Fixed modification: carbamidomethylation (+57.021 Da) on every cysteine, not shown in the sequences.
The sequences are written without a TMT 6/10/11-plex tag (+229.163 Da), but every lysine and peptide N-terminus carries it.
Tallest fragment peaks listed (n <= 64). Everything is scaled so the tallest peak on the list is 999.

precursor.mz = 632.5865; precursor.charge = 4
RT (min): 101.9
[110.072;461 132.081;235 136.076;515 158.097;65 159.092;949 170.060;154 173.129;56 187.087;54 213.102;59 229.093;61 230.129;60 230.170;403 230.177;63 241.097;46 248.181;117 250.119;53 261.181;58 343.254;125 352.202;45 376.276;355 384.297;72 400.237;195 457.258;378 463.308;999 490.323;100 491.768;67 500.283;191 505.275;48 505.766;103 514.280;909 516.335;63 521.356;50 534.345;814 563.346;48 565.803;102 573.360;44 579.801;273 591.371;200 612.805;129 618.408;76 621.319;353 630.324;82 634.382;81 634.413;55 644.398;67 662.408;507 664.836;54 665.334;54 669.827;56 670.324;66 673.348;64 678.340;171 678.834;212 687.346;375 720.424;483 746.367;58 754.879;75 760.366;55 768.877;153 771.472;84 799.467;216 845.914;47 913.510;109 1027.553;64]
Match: LFTAHNNMTNYATVWASK - 0.99
Chemical formula: C109[13C]8H177N27[15N]2O31S | Calculated mass: 2526.3095 Da | Precursor error: +2.9 ppm | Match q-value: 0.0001 | Source protein: ATP-dependent RNA helicase A (DHX9, Q08211) | Location: 738-755 | Species: Homo sapiens | Observed mass: 2526.317 Da | Order not shown by the fragments: A12-V14
Interpreted peaks: 376.276: y1, 463.308: y2, 534.345: y3, 720.424: y4, 343.254: b1, 490.323: b2, 591.371: b3, 662.408: b4, 799.467: b5, 400.237: b5 2+, 913.510: b6, 457.258: b6 2+, 1027.553: b7, 514.280: b7 2+, 579.801: b8 2+, 630.324: b9 2+, 687.346: b10 2+, 768.877: b11 2+, 516.335: y3-H2O, 352.202: y4-NH3 2+, 573.360: b3-H2O, 644.398: b4-H2O, 505.275: b7-H2O 2+, 505.766: b7-NH3 2+, 621.319: b9-H2O 2+, 678.340: b10-H2O 2+, 678.834: b10-NH3 2+, 760.366: b11-NH3 2+, 845.914: b13-H2O 2+, 634.413: a4, 771.472: a5, 229.093: NN internal, 110.072: immonium H, 136.076: immonium Y, 159.092: immonium W, 230.170: intact tag

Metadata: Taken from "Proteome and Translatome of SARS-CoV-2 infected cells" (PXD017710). This one is from Homo sapiens. The sample: run type: fraction series; material: cells; fraction: 8. For digestion, trypsin was used. Instrument: Q Exactive HF; fragmentation: HCD.